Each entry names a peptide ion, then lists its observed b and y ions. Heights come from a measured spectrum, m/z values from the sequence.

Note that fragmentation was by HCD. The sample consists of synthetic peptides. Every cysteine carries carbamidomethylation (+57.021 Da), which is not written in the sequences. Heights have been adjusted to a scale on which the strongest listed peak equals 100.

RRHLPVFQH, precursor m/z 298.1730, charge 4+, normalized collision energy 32
150.761 1 b(3)+++
156.077 92 y(1)
157.108 5 b(2)++
188.456 1 b(4)+++
216.106 1 y(3)++
225.638 100 b(3)++
282.180 91 b(4)++
284.135 5 y(2)
313.210 33 b(2)
314.166 1 y(5)++
330.706 15 b(5)++
380.240 3 b(6)++
431.204 12 y(3)
450.268 10 b(3)
563.352 2 b(4)

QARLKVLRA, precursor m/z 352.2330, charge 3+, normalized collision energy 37
200.103 1 b(2)
246.156 16 y(2)
356.204 6 b(3)
359.240 100 y(3)
428.298 23 y(7)++
458.309 90 y(4)
463.817 21 y(8)++
469.288 41 b(4)
586.404 15 y(5)
597.383 6 b(5)
699.488 7 y(6)

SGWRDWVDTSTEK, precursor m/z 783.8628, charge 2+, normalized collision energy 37
145.061 2 b(2)
147.113 35 y(1)
276.155 21 y(2)
331.140 2 b(3)
377.203 21 y(3)
394.677 2 b(6)++
444.212 2 b(7)++
464.235 10 y(4)
487.241 9 b(4)
501.725 9 b(8)++
552.249 6 b(9)++
565.283 26 y(5)
602.268 27 b(5)
680.310 8 y(6)
779.378 6 y(7)
788.347 22 b(6)
887.416 32 b(7)
965.457 4 y(8)
1002.443 100 b(8)
1080.484 2 y(9)
1103.490 11 b(9)
1190.522 8 b(10)
1291.570 7 b(11)
1420.613 5 b(12)

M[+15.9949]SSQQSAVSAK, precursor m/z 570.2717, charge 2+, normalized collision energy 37
147.113 42 y(1)
218.150 28 y(2)
235.075 65 b(2)
305.182 100 y(3)
404.250 36 y(4)
475.287 36 y(5)
562.320 71 y(6)
690.378 41 y(7)
818.437 17 y(8)
905.469 29 y(9)
992.501 14 y(10)

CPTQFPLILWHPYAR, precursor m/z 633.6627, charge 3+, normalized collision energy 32
175.119 13 y(1)
258.091 13 b(2)
322.169 17 y(5)++
359.138 17 b(3)
409.219 6 y(3)
415.209 8 y(6)++
471.751 6 y(7)++
487.197 9 b(4)
506.272 100 y(4)
528.293 6 y(8)++
584.835 7 y(9)++
633.361 50 y(10)++
643.331 52 y(5)
706.896 16 y(11)++
821.449 8 y(13)++
829.410 50 y(6)
844.402 17 b(7)
942.494 37 y(7)
957.486 10 b(8)
1055.578 16 y(8)
1070.570 6 b(9)
1168.663 6 y(9)
1265.715 12 y(10)

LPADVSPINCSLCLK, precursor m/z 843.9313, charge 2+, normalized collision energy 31
147.113 12 y(1)
211.144 32 b(2)
260.197 9 y(2)
282.181 14 b(3)
397.208 42 b(4)
420.228 22 y(3)
496.277 18 b(5)
533.312 9 y(4)
552.781 7 y(9)++
583.309 12 b(6)
596.297 5 y(10)++
620.344 10 y(5)
780.374 15 y(6)
787.389 24 y(14)++
793.445 5 b(8)
894.417 26 y(7)
1007.501 8 y(8)
1104.554 100 y(9)
1191.586 77 y(10)
1290.654 18 y(11)
1405.681 16 y(12)
1476.719 21 y(13)

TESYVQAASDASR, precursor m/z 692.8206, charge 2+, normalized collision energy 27
175.119 2 y(1)
231.098 42 b(2)
262.151 4 y(2)
318.130 22 b(3)
333.188 8 y(3)
403.194 3 y(8)++
448.215 7 y(4)
452.728 5 y(9)++
481.193 15 b(4)
534.259 5 y(10)++
535.247 27 y(5)
577.775 5 y(11)++
580.261 13 b(5)
606.284 45 y(6)
677.321 64 y(7)
708.320 4 b(6)
779.357 5 b(7)
805.380 100 y(8)
850.394 2 b(8)
904.448 48 y(9)
1067.512 15 y(10)
1154.544 35 y(11)

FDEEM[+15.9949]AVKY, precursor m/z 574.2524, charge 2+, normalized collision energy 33
182.081 75 y(1)
263.103 68 b(2)
310.176 100 y(2)
392.145 10 b(3)
409.245 14 y(3)
480.282 15 y(4)
627.317 15 y(5)
668.223 7 b(5)
739.260 13 b(6)
756.360 23 y(6)
885.402 54 y(7)
1000.429 53 y(8)

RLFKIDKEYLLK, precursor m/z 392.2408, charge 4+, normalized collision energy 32
147.113 100 y(1)
260.197 67 y(2)
270.192 83 b(2)
329.724 15 b(5)++
373.281 27 y(3)
383.901 4 y(9)+++
387.237 11 b(6)++
397.245 7 y(6)++
417.261 93 b(3)
451.285 18 b(7)++
454.758 22 y(7)++
511.300 8 y(8)++
515.806 22 b(8)++
536.344 23 y(4)
545.356 88 b(4)
575.348 5 y(9)++
597.338 19 b(9)++
653.880 8 b(10)++
658.440 14 b(5)
665.387 19 y(5)
773.467 24 b(6)
793.482 15 y(6)
901.562 5 b(7)
908.509 23 y(7)